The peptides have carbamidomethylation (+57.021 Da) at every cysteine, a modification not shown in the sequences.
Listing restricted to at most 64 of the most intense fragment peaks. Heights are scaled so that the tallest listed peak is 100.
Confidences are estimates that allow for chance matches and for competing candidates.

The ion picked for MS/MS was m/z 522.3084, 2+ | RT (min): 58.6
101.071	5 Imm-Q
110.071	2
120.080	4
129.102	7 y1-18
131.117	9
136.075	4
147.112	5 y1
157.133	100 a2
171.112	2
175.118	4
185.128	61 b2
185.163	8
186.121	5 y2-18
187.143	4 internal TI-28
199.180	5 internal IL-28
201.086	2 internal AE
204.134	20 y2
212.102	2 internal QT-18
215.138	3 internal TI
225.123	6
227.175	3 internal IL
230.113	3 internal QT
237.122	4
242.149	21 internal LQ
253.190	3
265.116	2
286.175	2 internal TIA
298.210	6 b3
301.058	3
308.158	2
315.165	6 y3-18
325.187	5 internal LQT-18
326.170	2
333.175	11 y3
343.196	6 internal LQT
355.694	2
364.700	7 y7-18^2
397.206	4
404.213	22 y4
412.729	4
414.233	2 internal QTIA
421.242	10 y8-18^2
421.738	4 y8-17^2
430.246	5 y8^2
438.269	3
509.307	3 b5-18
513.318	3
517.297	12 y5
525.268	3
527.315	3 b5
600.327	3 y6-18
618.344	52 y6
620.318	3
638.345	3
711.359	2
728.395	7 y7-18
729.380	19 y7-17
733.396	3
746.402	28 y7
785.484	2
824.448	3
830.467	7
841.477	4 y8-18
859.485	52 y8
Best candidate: AILQTIAEGK
Assignment confidence: secure, 99%
Error: -0.0 ppm; Protein match: Isopropylmalate dehydrogenase-like domain-containing protein (AXG93_4689s1040, A0A176WKP7); Position in protein: 361-370; Taxon: Marchantia polymorpha; Residues the ladder does not order: A1-I2

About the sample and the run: In terms of species, the sample is from Marchantia polymorpha. Conditions of this sample: run type: fraction series; material: thallus with rhizoids; pooled conditions: Tak-1, Tak-2, Mpfer-1, Mpmri-1; extract: strong cation exchange fractionation; fraction: SCX fraction 7. For digestion, trypsin was used. These are HCD spectra acquired on Q Exactive Plus.